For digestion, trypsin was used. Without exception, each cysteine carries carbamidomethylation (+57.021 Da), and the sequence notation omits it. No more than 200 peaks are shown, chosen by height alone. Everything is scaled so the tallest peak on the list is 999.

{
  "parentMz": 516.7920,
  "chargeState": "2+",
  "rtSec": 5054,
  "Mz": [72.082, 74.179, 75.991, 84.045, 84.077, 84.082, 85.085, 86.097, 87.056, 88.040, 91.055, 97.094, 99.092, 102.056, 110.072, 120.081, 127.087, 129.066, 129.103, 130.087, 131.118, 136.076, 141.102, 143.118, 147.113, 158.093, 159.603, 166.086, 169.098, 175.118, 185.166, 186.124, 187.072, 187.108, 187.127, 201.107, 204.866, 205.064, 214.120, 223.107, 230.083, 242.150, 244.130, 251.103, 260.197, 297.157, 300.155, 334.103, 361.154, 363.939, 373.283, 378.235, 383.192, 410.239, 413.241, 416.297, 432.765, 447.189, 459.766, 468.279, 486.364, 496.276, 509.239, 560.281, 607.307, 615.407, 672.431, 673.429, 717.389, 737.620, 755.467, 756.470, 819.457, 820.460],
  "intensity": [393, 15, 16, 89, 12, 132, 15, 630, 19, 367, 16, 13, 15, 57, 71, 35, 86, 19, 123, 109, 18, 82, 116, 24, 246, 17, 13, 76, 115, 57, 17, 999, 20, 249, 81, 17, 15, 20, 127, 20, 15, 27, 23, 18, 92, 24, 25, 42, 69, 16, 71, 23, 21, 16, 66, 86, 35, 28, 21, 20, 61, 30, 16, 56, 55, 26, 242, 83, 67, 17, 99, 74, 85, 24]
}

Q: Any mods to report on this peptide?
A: Yes, modified as follows: oxidation on M3.

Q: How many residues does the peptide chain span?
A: Its length is 9 residues.

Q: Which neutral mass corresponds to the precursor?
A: The neutral mass is 1031.569 Da, from (m/z − 1.00728) × 2.

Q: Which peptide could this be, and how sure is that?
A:
- NVM(ox)GELLIK [firm, 99%]

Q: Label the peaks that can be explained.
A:
72.08  V immonium
84.05  E-H2O immonium
84.08  K-NH3 immonium
85.09  K-NH3 immonium iso1
86.10  L/I immonium
87.06  a1
102.06  E immonium
129.10  y1-H2O
130.09  y1-NH3
147.11  y1
186.12  a2
187.07  internal GE
187.13  a2 iso1
205.06  internal M(ox)G
214.12  b2
260.20  y2
297.16  b3-CH4SO
300.16  internal GEL
361.15  b3
373.28  y3
378.24  y7-CH4SO++
410.24  y7++
413.24  internal GELL
447.19  internal M(ox)GEL
459.77  y8++
486.36  y4
615.41  y5
672.43  y6
673.43  y6 iso1
755.47  y7-CH4SO
756.47  y7-CH4SO iso1
819.46  y7
820.46  y7 iso1

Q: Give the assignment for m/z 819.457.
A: The peak at m/z 819.457 is assigned to y7, which represents the last 7 residues (MGELLIK), charge 1+.